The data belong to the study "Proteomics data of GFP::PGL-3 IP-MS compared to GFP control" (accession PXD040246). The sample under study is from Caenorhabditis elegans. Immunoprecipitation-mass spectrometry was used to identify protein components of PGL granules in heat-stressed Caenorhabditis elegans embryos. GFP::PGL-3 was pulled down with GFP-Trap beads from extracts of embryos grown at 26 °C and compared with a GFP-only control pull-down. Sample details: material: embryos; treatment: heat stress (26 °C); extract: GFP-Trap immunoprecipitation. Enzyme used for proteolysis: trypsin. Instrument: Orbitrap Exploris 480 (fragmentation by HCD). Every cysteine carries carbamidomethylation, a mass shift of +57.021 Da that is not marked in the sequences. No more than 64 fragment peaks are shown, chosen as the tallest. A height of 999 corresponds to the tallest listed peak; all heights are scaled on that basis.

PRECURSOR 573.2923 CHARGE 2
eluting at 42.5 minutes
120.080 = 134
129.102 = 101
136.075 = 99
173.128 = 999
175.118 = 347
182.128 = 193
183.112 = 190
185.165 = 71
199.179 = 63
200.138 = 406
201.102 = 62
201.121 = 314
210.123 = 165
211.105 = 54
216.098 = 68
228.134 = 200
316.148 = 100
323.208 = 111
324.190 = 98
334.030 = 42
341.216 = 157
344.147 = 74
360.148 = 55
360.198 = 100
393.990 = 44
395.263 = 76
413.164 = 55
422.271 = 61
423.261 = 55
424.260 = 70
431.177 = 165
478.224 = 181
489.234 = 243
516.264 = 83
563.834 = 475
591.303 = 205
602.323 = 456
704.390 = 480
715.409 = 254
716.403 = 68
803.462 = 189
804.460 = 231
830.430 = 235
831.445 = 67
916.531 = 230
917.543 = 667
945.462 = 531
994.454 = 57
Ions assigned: 175.118: y1, 360.198: y3, 489.234: y4, 602.323: y5, 715.409: y6, 830.430: y7, 945.462: y8, 201.121: b2, 316.148: b3, 431.177: b4, 183.112: b2-H2O, 413.164: b4-H2O, 173.128: a2
Sequence: SLDDILENAR (very high)
PTMs: none
Molecular formula: C47H80N14O19
Error: -2.1 ppm
Matched intensity: 43%
Protein's organism: Caenorhabditis elegans
Order taken from the database: S1-L2, N8-A9